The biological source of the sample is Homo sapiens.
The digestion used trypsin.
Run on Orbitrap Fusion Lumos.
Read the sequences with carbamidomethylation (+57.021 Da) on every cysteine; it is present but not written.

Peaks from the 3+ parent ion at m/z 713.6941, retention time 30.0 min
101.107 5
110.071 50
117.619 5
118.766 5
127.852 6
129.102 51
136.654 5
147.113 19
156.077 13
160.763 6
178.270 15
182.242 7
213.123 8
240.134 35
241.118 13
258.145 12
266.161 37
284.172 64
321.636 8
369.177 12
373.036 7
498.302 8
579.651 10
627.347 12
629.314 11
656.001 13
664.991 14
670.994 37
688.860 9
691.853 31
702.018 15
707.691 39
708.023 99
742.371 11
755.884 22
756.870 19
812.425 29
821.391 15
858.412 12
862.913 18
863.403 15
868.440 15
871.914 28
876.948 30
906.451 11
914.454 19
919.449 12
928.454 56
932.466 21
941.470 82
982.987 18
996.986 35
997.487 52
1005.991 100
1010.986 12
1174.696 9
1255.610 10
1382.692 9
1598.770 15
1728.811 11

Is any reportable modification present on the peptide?
No.

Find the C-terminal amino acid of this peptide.
Residue: lysine (K).

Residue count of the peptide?
19 residues in total.

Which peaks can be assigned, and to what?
{"1005.991": "y18++", "708.023": "prec-NH3+++", "941.470": "y17++", "284.172": "y2", "928.454": "b17++", "997.487": "b18++ M+1", "129.102": "y1-H2O", "110.071": "imm. H", "707.691": "prec-H2O+++", "670.994": "y18+++", "266.161": "y2-H2O", "996.986": "b18++", "240.134": "b2-H2O", "691.853": "y13++", "876.948": "y16++", "812.425": "y15++", "871.914": "b16++", "755.884": "y14++", "932.466": "y17-H2O++", "756.870": "b14++", "147.113": "y1", "862.913": "b16-H2O++", "821.391": "b15++", "863.403": "b16-NH3++", "868.440": "y16-NH3++", "241.118": "b2-NH3", "627.347": "y5", "919.449": "b17-H2O++", "258.145": "b2", "369.177": "b3-H2O", "742.371": "y6", "629.314": "b5", "1382.692": "y13", "498.302": "y4", "101.107": "a1"}

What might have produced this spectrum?
KEEELQGALARGDDETLHK
Estimated probability: 0.99
Close rivals: -